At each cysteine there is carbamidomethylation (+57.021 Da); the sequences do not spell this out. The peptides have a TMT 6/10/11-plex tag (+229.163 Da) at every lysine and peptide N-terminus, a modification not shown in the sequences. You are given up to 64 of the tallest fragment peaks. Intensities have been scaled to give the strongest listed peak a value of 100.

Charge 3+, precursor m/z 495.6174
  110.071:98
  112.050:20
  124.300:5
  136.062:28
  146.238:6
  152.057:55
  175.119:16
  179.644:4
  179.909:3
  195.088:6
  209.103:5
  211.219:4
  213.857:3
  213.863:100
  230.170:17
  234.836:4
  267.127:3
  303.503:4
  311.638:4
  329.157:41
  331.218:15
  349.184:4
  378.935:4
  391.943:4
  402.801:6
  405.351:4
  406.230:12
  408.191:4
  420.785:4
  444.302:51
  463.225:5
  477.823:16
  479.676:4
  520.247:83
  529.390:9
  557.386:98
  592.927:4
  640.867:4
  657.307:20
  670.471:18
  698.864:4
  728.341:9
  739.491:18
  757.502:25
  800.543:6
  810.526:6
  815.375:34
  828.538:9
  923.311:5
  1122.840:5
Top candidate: TILISAHGNSSR [0.99]
Modifications: only the fixed ones
Elemental formula: C60[13C]4H110N19[15N]O20
Precursor mass error: -0.4 ppm
Matched intensity: 65%
Backbone bonds with an ion: 10 of 11
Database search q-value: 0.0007
Taxon: Homo sapiens
Neutral mass: 1483.830 Da
Order taken from the database: none
Assignments: immonium H at 110.071; y1 at 175.119; internal HG at 195.088; internal AH at 209.103; cleaved tag at 230.170; y6²⁺ at 329.157; b1 at 331.218; y3 at 349.184; y8²⁺ at 408.191; b2 at 444.302; y4 at 463.225; y5 at 520.247; a3 at 529.390; b3 at 557.386; y6 at 657.307; b4 at 670.471; y7 at 728.341; b5-H2O at 739.491; b5 at 757.502; a6 at 800.543; b6-H2O at 810.526; y8 at 815.375; b6 at 828.538

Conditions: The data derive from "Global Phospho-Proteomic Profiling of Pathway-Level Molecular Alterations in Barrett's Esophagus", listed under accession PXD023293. The sample material stems from Homo sapiens. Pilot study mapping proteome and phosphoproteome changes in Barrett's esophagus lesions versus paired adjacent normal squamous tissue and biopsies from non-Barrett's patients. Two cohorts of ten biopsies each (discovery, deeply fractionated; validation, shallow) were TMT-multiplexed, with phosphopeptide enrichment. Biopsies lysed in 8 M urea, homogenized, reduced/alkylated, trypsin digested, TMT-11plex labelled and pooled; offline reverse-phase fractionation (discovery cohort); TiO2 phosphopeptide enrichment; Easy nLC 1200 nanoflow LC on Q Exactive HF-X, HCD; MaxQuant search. Conditions of this sample: material: esophageal biopsy; multiplexed: Barrett's esophagus, paired adjacent normal and non-Barrett's control biopsies. The protein sample was treated with trypsin for digestion. Spectra were acquired on Q Exactive HF-X. These are deconvoluted peaks, so an ion of higher charge, the precursor included, can appear at its 1+ m/z.